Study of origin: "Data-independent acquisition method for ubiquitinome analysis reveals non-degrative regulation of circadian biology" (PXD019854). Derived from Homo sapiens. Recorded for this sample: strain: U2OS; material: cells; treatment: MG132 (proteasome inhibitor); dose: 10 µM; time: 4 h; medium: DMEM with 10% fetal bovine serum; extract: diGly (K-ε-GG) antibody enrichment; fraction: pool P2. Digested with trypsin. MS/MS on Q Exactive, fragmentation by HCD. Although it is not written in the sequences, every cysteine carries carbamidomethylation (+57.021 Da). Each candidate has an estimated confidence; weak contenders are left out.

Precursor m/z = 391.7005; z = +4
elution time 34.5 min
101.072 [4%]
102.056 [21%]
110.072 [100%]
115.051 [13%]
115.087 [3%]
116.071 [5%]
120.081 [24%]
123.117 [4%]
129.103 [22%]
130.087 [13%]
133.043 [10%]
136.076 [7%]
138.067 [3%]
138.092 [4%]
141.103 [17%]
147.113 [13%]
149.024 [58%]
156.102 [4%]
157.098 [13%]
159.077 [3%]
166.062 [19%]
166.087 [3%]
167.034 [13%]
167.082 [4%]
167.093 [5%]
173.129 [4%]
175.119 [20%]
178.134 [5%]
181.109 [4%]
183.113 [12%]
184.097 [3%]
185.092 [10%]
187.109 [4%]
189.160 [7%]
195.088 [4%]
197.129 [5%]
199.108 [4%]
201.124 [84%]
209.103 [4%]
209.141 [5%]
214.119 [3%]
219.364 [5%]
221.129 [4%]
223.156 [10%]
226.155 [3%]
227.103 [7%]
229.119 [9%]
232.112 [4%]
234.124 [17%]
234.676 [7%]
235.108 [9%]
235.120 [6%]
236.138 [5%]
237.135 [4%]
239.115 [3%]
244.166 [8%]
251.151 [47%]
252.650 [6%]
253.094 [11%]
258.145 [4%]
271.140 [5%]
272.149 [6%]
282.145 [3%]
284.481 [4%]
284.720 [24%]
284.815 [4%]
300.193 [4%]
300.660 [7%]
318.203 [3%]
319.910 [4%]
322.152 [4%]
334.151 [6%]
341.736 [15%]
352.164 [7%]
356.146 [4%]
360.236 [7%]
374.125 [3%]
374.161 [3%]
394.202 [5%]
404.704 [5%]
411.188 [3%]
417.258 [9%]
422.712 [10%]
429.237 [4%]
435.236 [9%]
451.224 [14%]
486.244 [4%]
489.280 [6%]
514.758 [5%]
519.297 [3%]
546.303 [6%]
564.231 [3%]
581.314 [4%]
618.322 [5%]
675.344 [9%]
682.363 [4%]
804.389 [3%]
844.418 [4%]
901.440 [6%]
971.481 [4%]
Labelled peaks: 175.119 -> y1 +R, 417.258 -> y2 +K(+114.04), 546.303 -> y3 +E, 675.344 -> y4 +E, 804.389 -> y5 +E, 901.440 -> y6 +P, 451.224 -> y6++, 229.119 -> b2 +DL, 201.124 -> a2, 282.145 -> internal PSP, 322.152 -> internal HPS, 356.146 -> internal PEE, 411.188 -> internal PSPE, 435.236 -> internal LHPS, 102.056 -> imm(E), 110.072 -> imm(H)
Matches:
#1 DLLHPSPEEEK(+114.04)R (99%)
Mods: a diglycine remnant of ubiquitin on K11
Error: +2.6 ppm
Intensity explained: 31%
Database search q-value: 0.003
Protein: Small ribosomal subunit protein eS27 (RPS27, P42677)
Species: Homo sapiens